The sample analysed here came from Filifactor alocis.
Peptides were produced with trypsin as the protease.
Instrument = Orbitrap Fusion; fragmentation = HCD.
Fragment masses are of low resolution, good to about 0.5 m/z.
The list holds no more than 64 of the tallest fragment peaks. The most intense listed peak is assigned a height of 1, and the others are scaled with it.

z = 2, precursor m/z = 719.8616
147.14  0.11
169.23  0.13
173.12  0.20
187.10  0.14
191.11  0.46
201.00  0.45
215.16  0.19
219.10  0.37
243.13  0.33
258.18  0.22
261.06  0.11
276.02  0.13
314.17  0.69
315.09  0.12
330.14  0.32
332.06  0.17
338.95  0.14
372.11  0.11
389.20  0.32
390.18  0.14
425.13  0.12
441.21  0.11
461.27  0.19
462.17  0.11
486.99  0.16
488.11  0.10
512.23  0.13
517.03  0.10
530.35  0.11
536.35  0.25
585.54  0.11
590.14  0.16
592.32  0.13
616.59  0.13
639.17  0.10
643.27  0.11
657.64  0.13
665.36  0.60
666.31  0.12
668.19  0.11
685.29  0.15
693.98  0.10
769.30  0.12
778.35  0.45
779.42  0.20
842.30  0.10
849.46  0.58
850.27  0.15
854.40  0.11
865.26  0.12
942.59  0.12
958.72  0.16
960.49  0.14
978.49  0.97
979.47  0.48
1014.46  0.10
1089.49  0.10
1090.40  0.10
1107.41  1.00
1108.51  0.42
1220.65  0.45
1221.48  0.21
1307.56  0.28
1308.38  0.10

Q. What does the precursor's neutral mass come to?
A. Neutral mass: 1437.709 Da; formula: (m/z − 1.00728) × 2.

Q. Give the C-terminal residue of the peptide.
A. It is lysine (K).

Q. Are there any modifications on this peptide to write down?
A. None.

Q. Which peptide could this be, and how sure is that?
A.
- MSLEEALEFIEK (almost certain)

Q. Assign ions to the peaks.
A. 1107.41 y9 | 978.49 y8 | 314.17 b3-H2O | 665.36 y5 | 849.46 y7 | 979.47 y8 isotope | 191.11 a2 | 1220.65 y10 | 778.35 y6 | 201.00 b2-H2O | 1108.51 y9 isotope | 219.10 b2 | 389.20 y3 | 1307.56 y11 | 536.35 y4 | 258.18 y2-H2O | 1221.48 y10 isotope | 779.42 y6 isotope | 461.27 b4 | 332.06 b3 | 590.14 b5 | 850.27 y7 isotope | 960.49 y8-H2O | 276.02 y2 | 666.31 y5 isotope | 425.13 y7 2+ | 643.27 b6-H2O | 147.14 y1 | 372.11 y3-NH3 | 1308.38 y11 isotope | 1089.49 y9-H2O

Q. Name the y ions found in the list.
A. y1, y2, y3, y4, y5, y6, y7, y8, y9, y10 and y11.

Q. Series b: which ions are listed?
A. b2, b3, b4 and b5.

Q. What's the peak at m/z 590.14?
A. The peak at m/z 590.14 is b5: the first 5 residues (MSLEE), charge 1+.

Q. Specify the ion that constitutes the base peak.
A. m/z 1107.41 represents y9, namely the last 9 residues (EEALEFIEK), charge 1+.